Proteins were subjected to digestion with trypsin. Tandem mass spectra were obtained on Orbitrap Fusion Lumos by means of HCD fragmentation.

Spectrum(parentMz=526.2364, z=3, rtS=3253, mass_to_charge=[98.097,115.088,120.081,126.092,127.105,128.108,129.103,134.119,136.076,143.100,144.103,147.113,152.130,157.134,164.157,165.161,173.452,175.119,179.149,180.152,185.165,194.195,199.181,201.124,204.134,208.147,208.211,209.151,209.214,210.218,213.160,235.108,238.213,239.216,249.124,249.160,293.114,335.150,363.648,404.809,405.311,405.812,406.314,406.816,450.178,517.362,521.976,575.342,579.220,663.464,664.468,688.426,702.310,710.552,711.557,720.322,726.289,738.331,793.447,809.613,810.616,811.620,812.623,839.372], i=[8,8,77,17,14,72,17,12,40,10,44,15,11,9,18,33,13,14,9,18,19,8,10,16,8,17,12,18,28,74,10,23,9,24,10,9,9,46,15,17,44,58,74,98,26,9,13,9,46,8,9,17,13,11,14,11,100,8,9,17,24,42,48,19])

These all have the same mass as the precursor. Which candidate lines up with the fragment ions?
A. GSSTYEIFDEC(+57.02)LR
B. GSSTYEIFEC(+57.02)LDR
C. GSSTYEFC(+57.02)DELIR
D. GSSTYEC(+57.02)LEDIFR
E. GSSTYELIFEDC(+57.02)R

Result: E, GSSTYELIFEDC(+57.02)R. Matched b and y ions stand at 3 for A, 3 for B, 1 for C, 1 for D and 8 for E.

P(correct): 0.99
Ion assignments: 175.119 y1; 335.150 y2; 450.178 y3; 579.220 y4; 726.289 y5; 363.648 y5++; 839.372 y6; 738.331 b7; 720.322 b7-H2O; 120.081 immonium F; 136.076 immonium Y